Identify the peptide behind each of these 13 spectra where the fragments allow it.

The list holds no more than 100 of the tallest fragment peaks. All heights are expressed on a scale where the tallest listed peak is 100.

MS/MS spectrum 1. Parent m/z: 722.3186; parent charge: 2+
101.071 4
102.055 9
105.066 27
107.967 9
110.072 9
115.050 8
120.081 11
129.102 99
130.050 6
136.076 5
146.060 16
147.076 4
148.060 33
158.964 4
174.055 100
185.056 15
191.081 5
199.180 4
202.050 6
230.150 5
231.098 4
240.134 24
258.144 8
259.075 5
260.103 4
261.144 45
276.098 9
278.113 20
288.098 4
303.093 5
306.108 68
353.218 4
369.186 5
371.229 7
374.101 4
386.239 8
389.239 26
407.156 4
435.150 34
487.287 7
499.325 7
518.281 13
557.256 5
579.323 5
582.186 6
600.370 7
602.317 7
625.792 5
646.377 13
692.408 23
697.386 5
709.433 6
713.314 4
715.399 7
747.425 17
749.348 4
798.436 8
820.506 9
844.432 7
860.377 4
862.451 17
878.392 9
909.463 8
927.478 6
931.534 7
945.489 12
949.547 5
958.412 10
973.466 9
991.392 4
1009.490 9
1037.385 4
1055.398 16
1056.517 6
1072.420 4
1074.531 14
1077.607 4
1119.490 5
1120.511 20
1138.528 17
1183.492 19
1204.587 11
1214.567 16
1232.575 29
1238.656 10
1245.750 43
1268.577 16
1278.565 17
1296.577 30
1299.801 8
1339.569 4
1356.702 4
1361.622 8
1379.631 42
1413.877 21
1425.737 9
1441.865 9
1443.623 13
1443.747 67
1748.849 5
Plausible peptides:
- SW[Dioxidation]EM[Oxidation]DTKEKLE - good, 90%
Modifications: dioxidation on W2 and oxidation on M4
Taxon: Homo sapiens
Observed mass: 1442.623 Da
Order not shown by the fragments: S1-W2
Peak labels:
102.055 immonium E
130.050 y1-H2O
148.060 y1
261.144 y2
278.113 a2
288.098 b2-H2O
306.108 b2
371.229 y3-H2O
386.239 internal KEK
389.239 y3
407.156 a3
435.150 b3
487.287 internal TKEK
499.325 internal KEKL
518.281 y4
582.186 b4
646.377 y5
713.314 prec-H2O++
747.425 y6
862.451 y7
945.489 y8-CH4SO
1009.490 y8
1037.385 b8-H2O
1055.398 b8
1074.531 y9-CH4SO
1119.490 b9-CH4SO
1120.511 y9-H2O
1138.528 y9
1183.492 b9
1232.575 b10-CH4SO
1268.577 a10
1278.565 b10-H2O
1296.577 b10
1339.569 y10-NH3
1443.623 prec

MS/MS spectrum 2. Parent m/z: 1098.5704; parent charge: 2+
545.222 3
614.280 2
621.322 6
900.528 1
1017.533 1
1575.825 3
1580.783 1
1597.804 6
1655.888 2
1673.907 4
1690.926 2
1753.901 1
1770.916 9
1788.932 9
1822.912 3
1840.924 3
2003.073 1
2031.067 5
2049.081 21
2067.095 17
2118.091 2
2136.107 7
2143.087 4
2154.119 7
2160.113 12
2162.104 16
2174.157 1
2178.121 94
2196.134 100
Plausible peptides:
- LLEKDRQNRLGAKEDFLE with a sodium ion in place of a proton (+21.982 Da); the site is not settled - tentative, 40%
- something else - tentative, 60%
Observed mass: 2195.126 Da
Peak labels:
545.222 y4
1580.783 y13-NH3
1597.804 y13
1770.916 b15-H2O
1788.932 b15
1822.912 y15-H2O
1840.924 y15
2031.067 b17-H2O
2049.081 b17
2196.134 prec

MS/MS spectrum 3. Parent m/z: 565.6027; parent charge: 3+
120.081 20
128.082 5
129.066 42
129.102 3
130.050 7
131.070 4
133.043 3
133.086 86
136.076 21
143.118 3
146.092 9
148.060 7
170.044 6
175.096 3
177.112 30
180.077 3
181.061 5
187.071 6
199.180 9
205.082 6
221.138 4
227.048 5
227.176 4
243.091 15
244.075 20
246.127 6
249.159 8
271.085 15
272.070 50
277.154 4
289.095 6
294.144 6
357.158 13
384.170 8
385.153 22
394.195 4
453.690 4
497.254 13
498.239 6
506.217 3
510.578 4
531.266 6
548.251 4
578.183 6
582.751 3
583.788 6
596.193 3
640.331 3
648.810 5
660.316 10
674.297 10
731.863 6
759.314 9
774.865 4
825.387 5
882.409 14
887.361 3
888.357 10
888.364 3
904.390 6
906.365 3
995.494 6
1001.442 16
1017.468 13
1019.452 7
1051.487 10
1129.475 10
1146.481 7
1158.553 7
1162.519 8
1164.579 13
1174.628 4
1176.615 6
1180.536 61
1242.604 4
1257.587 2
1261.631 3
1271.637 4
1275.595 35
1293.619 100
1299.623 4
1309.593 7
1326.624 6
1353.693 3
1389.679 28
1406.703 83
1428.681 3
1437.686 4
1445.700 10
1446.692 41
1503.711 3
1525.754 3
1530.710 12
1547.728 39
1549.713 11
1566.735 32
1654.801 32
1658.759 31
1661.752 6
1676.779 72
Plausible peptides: unknown
Observed mass: 1693.786 Da

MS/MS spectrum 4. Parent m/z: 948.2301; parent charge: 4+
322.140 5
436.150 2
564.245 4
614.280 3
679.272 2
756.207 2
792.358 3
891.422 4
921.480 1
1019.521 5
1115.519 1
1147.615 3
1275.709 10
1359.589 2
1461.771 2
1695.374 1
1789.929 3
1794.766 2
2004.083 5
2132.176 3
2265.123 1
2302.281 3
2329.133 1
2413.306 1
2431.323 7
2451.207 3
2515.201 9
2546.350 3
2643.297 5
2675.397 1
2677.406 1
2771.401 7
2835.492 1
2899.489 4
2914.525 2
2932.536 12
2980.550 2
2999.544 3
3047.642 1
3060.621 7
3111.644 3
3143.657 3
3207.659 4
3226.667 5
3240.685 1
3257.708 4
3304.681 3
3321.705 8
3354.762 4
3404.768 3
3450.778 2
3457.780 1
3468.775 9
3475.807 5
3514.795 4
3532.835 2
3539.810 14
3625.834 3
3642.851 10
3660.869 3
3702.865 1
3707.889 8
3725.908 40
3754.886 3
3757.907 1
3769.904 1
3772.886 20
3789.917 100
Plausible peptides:
- SYAFNM[Oxidation]KSAVEDEGLKGK[Dimethyl]ISEADKKKVLDKC[Carbamidomethyl]QE - fair, 70%
- SYAFNM[Oxidation]KSAVEDEGLK[Dimethyl]GKISEADKKKVLDKC[Carbamidomethyl]QE - speculative, 10%
- something else - speculative, 20%
Taxon: Homo sapiens
Observed mass: 3788.891 Da
Peak labels, assuming the first:
322.140 b3
436.150 y3
564.245 y4
679.272 y5
792.358 y6
891.422 y7
1019.521 y8
1115.519 b10
1147.615 y9
1275.709 y10
1359.589 b12
1461.771 y12
2004.083 y17
2132.176 y18
2302.281 y20
2329.133 b21
2413.306 y21-H2O
2431.323 y21
2451.207 b23-CH4SO
2515.201 b23
2546.350 y22
2643.297 b24
2675.397 y23
2771.401 b25
2835.492 b26-CH4SO
2899.489 b26
2914.525 y26-H2O
2932.536 y26
2980.550 b27-H2O
3047.642 b28-CH4SO
3060.621 y27
3111.644 b28
3143.657 y28-CH4SO
3207.659 y28
3226.667 b29
3257.708 y29-CH4SO
3304.681 y29-NH3
3321.705 y29
3354.762 b30
3404.768 y30-CH4SO
3450.778 y30-H2O
3468.775 y30
3475.807 y31-CH4SO
3514.795 b31
3539.810 y31
3625.834 b32-NH3
3642.851 b32
3702.865 y32
3789.917 prec

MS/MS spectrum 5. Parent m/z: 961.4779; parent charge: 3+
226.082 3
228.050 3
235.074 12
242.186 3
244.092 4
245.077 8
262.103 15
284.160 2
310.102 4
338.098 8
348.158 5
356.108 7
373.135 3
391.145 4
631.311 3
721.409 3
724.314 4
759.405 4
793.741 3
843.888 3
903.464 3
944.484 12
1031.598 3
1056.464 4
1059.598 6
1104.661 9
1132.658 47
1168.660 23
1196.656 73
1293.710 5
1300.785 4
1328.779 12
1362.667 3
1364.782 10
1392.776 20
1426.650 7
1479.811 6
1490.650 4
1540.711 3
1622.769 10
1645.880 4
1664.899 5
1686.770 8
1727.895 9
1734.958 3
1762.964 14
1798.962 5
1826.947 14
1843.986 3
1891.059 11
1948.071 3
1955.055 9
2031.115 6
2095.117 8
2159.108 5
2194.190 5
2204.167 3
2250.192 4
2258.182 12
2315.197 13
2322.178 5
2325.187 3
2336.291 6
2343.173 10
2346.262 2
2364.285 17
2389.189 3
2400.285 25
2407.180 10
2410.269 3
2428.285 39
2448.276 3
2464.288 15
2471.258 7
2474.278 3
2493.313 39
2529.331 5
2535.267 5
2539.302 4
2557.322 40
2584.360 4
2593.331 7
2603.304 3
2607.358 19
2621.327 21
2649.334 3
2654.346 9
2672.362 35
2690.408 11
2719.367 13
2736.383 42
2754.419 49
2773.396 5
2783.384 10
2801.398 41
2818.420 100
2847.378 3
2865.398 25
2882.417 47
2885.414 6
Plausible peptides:
- SM[Oxidation]LKNLSRIHPVSTM[Dioxidation]VKGMYGIENE - fair, 70%
- SM[Oxidation]LKNLSRIHPVSTMVKGM[Dioxidation]YGIENE - speculative, 15%
Taxon: Homo sapiens
Observed mass: 2881.412 Da
Peak labels, assuming the first:
235.074 b2
244.092 y2-H2O
245.077 y2-NH3
262.103 y2
284.160 b3-CH4SO
348.158 b3
373.135 y3-H2O
391.145 y3
724.314 y6
843.888 y15++
1031.598 a9
1059.598 b9
1132.658 b10-CH4SO
1168.660 a10
1196.656 b10
1293.710 b11
1328.779 b12-CH4SO
1364.782 a12
1392.776 b12
1479.811 b13
1490.650 y13
1686.770 y15
2095.117 b19-CH4SO
2159.108 b19
2258.182 b20-CH4SO
2315.197 b21-CH4SO
2322.178 b20
2407.180 y21
2428.285 b22-CH4SO
2474.278 b22-H2O
2535.267 y22
2557.322 b23-CH4SO
2593.331 a23
2603.304 b23-H2O
2621.327 b23
2882.417 prec

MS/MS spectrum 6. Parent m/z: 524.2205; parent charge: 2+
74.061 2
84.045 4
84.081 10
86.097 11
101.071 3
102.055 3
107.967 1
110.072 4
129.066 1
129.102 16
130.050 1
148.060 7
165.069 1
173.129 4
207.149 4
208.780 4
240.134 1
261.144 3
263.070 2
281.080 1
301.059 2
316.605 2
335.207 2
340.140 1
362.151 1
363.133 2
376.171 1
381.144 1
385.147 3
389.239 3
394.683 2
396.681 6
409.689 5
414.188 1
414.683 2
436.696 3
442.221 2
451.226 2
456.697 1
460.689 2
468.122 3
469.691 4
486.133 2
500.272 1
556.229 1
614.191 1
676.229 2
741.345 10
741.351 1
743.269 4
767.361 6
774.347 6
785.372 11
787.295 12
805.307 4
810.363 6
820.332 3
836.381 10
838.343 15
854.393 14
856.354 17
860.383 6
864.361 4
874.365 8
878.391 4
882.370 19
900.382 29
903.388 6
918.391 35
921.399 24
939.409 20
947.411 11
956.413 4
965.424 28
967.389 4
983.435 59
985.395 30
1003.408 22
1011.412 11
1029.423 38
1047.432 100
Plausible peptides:
- M[Oxidation]DTKEKLE + a calcium ion in place of two protons (+37.947 Da) (site open) - tentative, 40%
- something else - tentative, 60%
Observed mass: 1046.426 Da
Peak labels:
74.061 immonium T
84.045 immonium E-H2O
84.081 immonium K-NH3
86.097 immonium L/I
102.055 immonium E
130.050 y1-H2O
148.060 y1
261.144 y2
263.070 b2
385.147 b6-H2O++
389.239 y3
556.229 y4
767.361 y6-H2O
785.372 y6
787.295 b6
836.381 b7-CH4SO
882.370 b7-H2O
900.382 b7
1047.432 prec

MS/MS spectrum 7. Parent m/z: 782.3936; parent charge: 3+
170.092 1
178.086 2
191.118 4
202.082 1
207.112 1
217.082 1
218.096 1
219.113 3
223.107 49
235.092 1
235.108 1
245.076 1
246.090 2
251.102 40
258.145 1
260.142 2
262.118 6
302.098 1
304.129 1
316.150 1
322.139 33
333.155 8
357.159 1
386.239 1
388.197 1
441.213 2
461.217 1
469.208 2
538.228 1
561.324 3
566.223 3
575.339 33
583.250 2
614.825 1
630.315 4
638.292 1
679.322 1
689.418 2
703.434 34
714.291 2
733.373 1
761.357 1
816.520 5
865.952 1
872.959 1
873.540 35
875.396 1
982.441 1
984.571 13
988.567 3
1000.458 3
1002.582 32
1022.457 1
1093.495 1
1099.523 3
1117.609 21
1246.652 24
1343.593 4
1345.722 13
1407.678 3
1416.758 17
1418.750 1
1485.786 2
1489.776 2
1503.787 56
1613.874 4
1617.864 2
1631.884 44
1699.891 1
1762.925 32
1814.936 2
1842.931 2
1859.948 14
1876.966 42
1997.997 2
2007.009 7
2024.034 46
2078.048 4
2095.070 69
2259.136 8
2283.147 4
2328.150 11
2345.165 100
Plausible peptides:
- SYAFNMKSAVEDEGLKGK[Trimethyl]ISE - good, 85%
- something else - speculative, 15%
Modifications: trimethylation on K18
Taxon: Homo sapiens
Observed mass: 2344.159 Da
Order not shown by the fragments: S1-Y2, G17-K18, S20-E21
Peak labels:
191.118 internal AF-CO
207.112 internal YA-CO
217.082 y2-H2O
218.096 internal NM-CO
219.113 internal AF
223.107 a2
235.092 y2
235.108 internal YA
245.076 internal ED
246.090 internal NM
251.102 b2
258.145 internal SAV
260.142 internal MK
262.118 internal FN
302.098 internal DEG
304.129 b3-H2O
322.139 b3
333.155 internal AFN
386.239 internal KSAV
441.213 a4
461.217 internal NMKS
469.208 b4
566.223 b5-NH3
575.339 y5
583.250 b5
614.825 y11-H2O++
703.434 y6
714.291 b6
816.520 y7
872.959 y16-H2O++
873.540 y8
982.441 b9-H2O
984.571 y9-H2O
1000.458 b9
1002.582 y9
1099.523 b10
1117.609 y10
1246.652 y11
1343.593 b12
1345.722 y12
1416.758 y13
1485.786 y14-H2O
1503.787 y14
1613.874 y15-H2O
1631.884 y15
1762.925 y16
1859.948 y17-NH3
1876.966 y17
1997.997 b18
2007.009 y18-NH3
2024.034 y18
2078.048 y19-NH3
2095.070 y19
2345.165 prec

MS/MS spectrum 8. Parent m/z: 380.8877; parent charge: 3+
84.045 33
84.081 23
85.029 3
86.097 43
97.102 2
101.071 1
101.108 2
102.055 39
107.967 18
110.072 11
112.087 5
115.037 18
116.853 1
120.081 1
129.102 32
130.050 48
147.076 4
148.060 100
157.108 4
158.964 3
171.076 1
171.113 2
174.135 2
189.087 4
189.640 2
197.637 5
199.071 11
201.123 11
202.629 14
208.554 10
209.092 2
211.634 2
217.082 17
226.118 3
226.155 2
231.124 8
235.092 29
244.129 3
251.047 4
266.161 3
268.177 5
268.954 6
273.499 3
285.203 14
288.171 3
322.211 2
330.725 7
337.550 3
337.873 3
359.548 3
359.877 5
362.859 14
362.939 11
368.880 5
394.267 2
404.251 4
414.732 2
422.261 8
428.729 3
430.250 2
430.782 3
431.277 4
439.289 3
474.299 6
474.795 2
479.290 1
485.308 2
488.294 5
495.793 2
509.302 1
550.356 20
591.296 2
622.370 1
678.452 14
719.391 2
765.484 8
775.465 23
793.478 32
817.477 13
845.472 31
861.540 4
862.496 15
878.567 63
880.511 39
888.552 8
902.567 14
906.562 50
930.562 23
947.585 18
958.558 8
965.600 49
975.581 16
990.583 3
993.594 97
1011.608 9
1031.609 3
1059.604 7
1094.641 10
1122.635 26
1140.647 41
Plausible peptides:
- RKHKKDISE - firm, 99%
Modifications: none
Taxon: Homo sapiens
Observed mass: 1139.641 Da
Termini: one end was not made by the enzyme
Order not shown by the fragments: R1-K2
Peak labels:
84.045 immonium E-H2O
84.081 immonium K-NH3
86.097 immonium L/I
101.108 immonium K
102.055 immonium E
110.072 immonium H
112.087 immonium R-NH3
130.050 y1-H2O
148.060 y1
201.123 internal IS
202.629 b3-H2O++
211.634 b3++
217.082 y2-H2O
235.092 y2
244.129 internal KD
266.161 internal KH
268.177 b2-NH3
285.203 b2
330.725 b5-H2O++
394.267 a3
404.251 b3-H2O
422.261 b3
428.729 y7++
485.308 internal KKDI
488.294 b8-H2O++
550.356 b4
591.296 y5
678.452 b5
719.391 y6
765.484 a6
775.465 b6-H2O
793.478 b6
878.567 a7
888.552 b7-H2O
906.562 b7
965.600 a8
975.581 b8-H2O
993.594 b8
1140.647 prec

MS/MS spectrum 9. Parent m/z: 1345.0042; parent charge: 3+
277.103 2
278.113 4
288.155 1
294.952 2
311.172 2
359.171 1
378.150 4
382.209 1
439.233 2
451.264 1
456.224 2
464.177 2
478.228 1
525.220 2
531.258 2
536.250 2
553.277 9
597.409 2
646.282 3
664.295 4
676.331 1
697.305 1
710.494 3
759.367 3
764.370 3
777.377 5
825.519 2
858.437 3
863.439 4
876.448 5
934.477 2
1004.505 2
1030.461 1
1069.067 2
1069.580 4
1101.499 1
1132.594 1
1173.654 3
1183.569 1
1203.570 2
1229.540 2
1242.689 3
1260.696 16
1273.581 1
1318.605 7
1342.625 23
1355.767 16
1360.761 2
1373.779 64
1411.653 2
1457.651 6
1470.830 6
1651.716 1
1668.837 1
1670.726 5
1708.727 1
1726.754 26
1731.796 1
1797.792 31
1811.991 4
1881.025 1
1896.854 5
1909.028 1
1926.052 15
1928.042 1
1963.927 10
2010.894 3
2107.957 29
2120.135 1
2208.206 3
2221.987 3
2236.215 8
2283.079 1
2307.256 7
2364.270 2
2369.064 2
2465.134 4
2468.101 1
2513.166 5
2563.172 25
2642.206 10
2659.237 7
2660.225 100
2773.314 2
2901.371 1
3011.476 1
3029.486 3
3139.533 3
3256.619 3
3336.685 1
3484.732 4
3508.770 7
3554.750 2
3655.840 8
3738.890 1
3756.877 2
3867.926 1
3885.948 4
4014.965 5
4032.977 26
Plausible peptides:
- SLSW[Trp->Kynurenin]ADLVQKKIPPPFNPNVAGPDDIRNFDTAFTEE - good, 85%
- something else - speculative, 15%
Modifications: oxidation to kynurenine on W4
Taxon: Homo sapiens
Observed mass: 4031.991 Da
Order not shown by the fragments: S1-S3, P23-D24, R27-D30, T31-A32
Peak labels:
277.103 y2
278.113 internal SW[Trp->Kynurenin]
288.155 b3
311.172 internal PNV
359.171 internal PFN
378.150 y3
382.209 internal PNVA
439.233 internal PPPF
456.224 internal PPFN
464.177 internal SW[Trp->Kynurenin]AD
478.228 b4
525.220 y4
531.258 b5-H2O
553.277 internal PPPFN
646.282 b6-H2O
664.295 b6
697.305 y6
759.367 b7-H2O
777.377 b7
858.437 b8-H2O
876.448 b8
1004.505 b9
1069.067 b19++
1132.594 b10
1229.540 y10
1242.689 b11-H2O
1260.696 b11
1273.581 y23-NH3++
1342.625 y11
1355.767 b12-H2O
1373.779 b12
1457.651 y12
1470.830 b13
1651.716 y14-H2O
1668.837 b30++
1708.727 y15-H2O
1726.754 y15
1797.792 y16
1811.991 b16
1896.854 y17
1909.028 b17-NH3
1926.052 b17
2010.894 y18
2107.957 y19
2120.135 b19-NH3
2208.206 a20
2221.987 y20
2236.215 b20
2307.256 b21
2364.270 b22
2369.064 y21
2563.172 y23
2642.206 y24-H2O
2660.225 y24
2773.314 y25
2901.371 y26
3011.476 y27-H2O
3029.486 y27
3139.533 y28-H2O
3256.619 y29
3336.685 b30
3484.732 y31
3508.770 b32
3655.840 b33
3738.890 b34-H2O
3756.877 b34
3867.926 b35-H2O
3885.948 b35
4032.977 prec

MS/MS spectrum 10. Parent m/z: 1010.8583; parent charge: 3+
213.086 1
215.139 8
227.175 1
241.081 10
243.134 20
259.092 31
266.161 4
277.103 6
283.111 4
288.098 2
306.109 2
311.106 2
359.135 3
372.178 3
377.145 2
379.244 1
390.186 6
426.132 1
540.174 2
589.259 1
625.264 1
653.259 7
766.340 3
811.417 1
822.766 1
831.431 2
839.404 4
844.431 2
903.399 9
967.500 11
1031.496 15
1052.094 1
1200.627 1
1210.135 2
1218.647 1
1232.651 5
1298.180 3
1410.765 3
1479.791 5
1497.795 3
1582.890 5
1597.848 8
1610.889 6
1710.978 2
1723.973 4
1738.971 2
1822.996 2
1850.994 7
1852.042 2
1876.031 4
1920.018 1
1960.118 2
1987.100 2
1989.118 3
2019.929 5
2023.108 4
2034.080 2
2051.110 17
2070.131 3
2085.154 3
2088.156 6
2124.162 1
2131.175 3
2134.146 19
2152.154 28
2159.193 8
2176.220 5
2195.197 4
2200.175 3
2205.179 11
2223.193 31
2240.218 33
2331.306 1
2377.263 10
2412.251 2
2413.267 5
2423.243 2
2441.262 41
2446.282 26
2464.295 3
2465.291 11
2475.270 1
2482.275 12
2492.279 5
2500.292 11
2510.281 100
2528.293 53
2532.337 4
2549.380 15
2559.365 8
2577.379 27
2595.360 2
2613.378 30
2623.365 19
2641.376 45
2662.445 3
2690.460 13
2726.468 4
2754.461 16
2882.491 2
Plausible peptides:
- M[Oxidation]YDNILHKPLSLRPGVSLTAW[Dioxidation]SILEE - good, 85%
- something else - speculative, 15%
Modifications: oxidation on M1 and dioxidation on W21
Taxon: Homo sapiens
Observed mass: 3029.553 Da
Order not shown by the fragments: M1-Y2, P9-R13, P14-V16, S17-L18
Peak labels:
215.139 internal LT
227.175 internal IL
243.134 internal LE
259.092 y2-H2O
266.161 internal HK
277.103 y2
283.111 a2
288.098 internal W[Dioxidation]S-H2O
306.109 internal W[Dioxidation]S
311.106 b2
359.135 internal AW[Dioxidation]S-H2O
372.178 y3-H2O
377.145 internal AW[Dioxidation]S
379.244 internal LHK
390.186 y3
426.132 b3
540.174 b4
589.259 b5-CH4SO
625.264 a5
653.259 b5
766.340 b6
839.404 b7-CH4SO
903.399 b7
967.500 b8-CH4SO
1031.496 b8
1597.848 b13
1822.996 a16
1850.994 b16
1920.018 b17-H2O
1987.100 b18-CH4SO
2023.108 a18
2034.080 b18-NH3
2051.110 b18
2088.156 b19-CH4SO
2124.162 a19
2134.146 b19-H2O
2152.154 b19
2159.193 b20-CH4SO
2195.197 a20
2205.179 b20-H2O
2223.193 b20
2377.263 b21-CH4SO
2413.267 a21
2423.243 b21-H2O
2441.262 b21
2464.295 b22-CH4SO
2500.292 a22
2510.281 b22-H2O
2528.293 b22
2577.379 b23-CH4SO
2613.378 a23
2623.365 b23-H2O
2641.376 b23
2690.460 b24-CH4SO
2726.468 a24
2754.461 b24

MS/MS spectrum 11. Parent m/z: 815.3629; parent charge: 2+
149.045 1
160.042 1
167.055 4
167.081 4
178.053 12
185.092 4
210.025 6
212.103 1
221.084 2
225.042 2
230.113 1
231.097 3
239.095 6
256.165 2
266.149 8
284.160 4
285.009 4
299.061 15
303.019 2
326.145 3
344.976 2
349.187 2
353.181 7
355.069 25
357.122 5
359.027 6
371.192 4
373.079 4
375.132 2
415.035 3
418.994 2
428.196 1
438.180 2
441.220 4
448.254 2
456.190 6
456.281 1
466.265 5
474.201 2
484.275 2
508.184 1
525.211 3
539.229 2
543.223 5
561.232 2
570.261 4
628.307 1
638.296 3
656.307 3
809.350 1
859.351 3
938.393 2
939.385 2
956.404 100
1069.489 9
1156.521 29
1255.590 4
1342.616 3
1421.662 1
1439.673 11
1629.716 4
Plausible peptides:
- SCPSVSIPSSDEHRE - firm, 99%
Modifications: none
Taxon: Homo sapiens
Observed mass: 1628.711 Da
Order not shown by the fragments: S1-C2, S9-D11, H13-E15
Peak labels:
167.081 internal PS-H2O
185.092 internal PS
266.149 internal PSV-H2O
284.160 internal PSV
357.122 b4-H2O
371.192 internal PSVS
375.132 b4
441.220 y3
456.190 b5-H2O
474.201 b5
484.275 internal PSVSI
543.223 b6-H2O
561.232 b6
570.261 y4
656.307 b7-H2O
859.351 y7
938.393 y8-H2O
939.385 y8-NH3
956.404 y8
1069.489 y9
1156.521 y10
1255.590 y11
1342.616 y12
1421.662 y13-H2O
1439.673 y13
1629.716 prec

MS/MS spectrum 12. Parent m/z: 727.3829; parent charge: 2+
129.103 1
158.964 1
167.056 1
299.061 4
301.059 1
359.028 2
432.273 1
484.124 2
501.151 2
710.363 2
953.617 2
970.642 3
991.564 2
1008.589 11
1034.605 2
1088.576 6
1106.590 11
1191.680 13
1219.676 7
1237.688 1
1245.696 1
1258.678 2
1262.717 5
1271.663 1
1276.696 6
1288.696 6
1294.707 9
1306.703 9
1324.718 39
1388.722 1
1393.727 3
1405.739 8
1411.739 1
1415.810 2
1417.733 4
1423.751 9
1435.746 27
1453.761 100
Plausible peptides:
- FKRKHKKDISE with a calcium ion in place of two protons (+37.947 Da); the site is not settled - tentative, 40%
- something else - tentative, 60%
Observed mass: 1452.751 Da
Peak labels:
432.273 b3
501.151 y4
953.617 b7
1088.576 b8-H2O
1106.590 b8
1191.680 a9
1219.676 b9
1288.696 b10-H2O
1306.703 b10
1453.761 prec

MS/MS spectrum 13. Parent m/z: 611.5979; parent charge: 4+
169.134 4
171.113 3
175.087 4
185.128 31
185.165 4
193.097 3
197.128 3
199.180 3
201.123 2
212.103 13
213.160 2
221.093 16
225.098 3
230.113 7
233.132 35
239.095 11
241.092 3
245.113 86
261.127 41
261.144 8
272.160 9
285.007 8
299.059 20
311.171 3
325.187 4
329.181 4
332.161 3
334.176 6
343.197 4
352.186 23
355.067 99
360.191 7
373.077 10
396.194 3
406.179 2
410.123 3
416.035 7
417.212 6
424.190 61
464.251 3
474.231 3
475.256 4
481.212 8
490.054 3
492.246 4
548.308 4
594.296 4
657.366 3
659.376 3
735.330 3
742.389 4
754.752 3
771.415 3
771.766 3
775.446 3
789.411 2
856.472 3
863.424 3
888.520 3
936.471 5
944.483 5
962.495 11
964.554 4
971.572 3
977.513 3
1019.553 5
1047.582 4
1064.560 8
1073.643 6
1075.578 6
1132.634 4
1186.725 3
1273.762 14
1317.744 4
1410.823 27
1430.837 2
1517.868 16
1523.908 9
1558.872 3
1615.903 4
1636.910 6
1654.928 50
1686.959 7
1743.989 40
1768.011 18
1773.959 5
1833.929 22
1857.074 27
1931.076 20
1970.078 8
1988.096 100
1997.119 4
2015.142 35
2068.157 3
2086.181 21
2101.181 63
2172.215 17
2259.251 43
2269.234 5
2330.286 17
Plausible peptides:
- IASALGYLHSIK[Carbamidomethyl]IVYRDLKPE - good, 90%
Modifications: carbamidomethylation on K12
Taxon: Homo sapiens
Observed mass: 2442.362 Da
Order not shown by the fragments: V14-Y15, R16-K19, P20-E21
Peak labels:
171.113 internal LG
185.128 b2
185.165 internal IV-CO
193.097 internal GY-CO
201.123 internal SI
212.103 internal ASA-H2O
213.160 internal IV
221.093 internal GY
225.098 internal HS
230.113 internal ASA
245.113 y2
272.160 b3
325.187 b4-H2O
329.181 internal SALG
334.176 internal LGY
343.197 b4
659.376 y10++
1019.553 y8
1132.634 y9
1317.744 y10
1430.837 y11
1517.868 y12
1636.910 y13-H2O
1654.928 y13
1686.959 b15
1768.011 y14
1931.076 y15
1970.078 y16-H2O
1988.096 y16
2101.181 y17
2172.215 y18
2259.251 y19
2330.286 y20

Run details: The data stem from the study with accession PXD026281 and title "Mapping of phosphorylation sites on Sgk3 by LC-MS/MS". The sample under study is from Homo sapiens. The study maps phosphorylation sites on recombinant human Sgk3 kinase purified from two expression hosts, insect Sf9 cells and human HEK 293T cells, to check stimulation loop, turn motif and hydrophobic motif phosphorylation. Each purified protein was digested with GluC and analysed by LC-MS/MS. Affinity- and ion-exchange-purified Sgk3 was reduced, alkylated with iodoacetamide, digested with GluC in urea/ammonium bicarbonate, and desalted on C18 stagetips. Nano-LC on a C18 column with a 60 min gradient, then data-dependent HCD on a Q Exactive HF or HF-X. Proteolysis: Glu-C. Fragment m/z values are singly charged equivalents where a charge could be assigned, and as recorded otherwise.